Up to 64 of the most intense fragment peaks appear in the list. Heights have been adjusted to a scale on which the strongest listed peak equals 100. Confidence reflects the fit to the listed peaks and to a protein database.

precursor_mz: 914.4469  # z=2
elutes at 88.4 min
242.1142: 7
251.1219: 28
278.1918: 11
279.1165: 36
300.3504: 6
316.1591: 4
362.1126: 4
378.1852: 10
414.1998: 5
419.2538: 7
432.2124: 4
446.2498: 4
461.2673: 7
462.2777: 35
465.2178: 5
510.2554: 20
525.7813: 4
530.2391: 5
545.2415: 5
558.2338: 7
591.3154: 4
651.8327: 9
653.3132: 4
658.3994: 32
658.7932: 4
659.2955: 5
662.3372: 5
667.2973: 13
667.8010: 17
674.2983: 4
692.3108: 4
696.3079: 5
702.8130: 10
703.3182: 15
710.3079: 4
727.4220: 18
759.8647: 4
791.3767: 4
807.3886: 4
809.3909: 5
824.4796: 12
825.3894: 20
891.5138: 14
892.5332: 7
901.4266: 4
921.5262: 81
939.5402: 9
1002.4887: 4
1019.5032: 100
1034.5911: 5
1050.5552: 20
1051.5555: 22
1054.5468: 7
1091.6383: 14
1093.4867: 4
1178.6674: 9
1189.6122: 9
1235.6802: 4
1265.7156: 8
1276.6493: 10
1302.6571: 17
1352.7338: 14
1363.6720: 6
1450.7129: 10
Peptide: MFVSSSGLPPS[Phospho]PVPSPR[Label:13C(6)]
Assignment confidence: confident, 99%
Mods: phosphorylation on S11 and a heavy SILAC label on R17; Calculated monoisotopic mass: 1826.8734 Da; Share of listed intensity explained: 65%; Backbone bonds with an ion: 11 of 16; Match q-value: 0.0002; Protein match: PABIR family member 2 (PABIR2, Q7Z309); Protein positions: 127-143; Organism: Homo sapiens; Measured neutral mass: 1826.879 Da
Peak identities:
a(2)	251.1219
y(2)	278.1918
b(2)	279.1165
internal-PPS[Phospho]	362.1126
b(3)	378.1852
y(9)-H3PO4(2+)	461.2673
y(4)	462.2777
b(4)	465.2178
y(9)(2+)	510.2554
internal-PPS[Phospho]PV	558.2338
y(6)	658.3994
b(7)	696.3079
y(7)-H3PO4	727.4220
b(8)-H2O	791.3767
y(7)-H2O	807.3886
b(8)	809.3909
y(8)-H3PO4	824.4796
y(7)	825.3894
y(9)-H3PO4	921.5262
y(9)-NH3	1002.4887
y(9)	1019.5032
y(11)-H3PO4	1091.6383
y(12)-H3PO4	1178.6674
y(11)	1189.6122
y(12)	1276.6493
y(14)-H3PO4	1352.7338
y(13)	1363.6720
y(14)	1450.7129

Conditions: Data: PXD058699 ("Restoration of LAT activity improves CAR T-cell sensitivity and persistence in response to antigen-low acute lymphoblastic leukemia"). Material from Homo sapiens was analysed. Conditions of this sample: strain: Jurkat (CD22BBz CAR clone) co-incubated with NALM6; material: cells; time: 15 min co-incubation; extract: phosphopeptides (TiO2 and Fe-NTA enrichment); fraction: high pH fraction 6. Enzyme used for proteolysis: trypsin. Spectra were acquired by HCD fragmentation; the instrument was Q Exactive HF-X.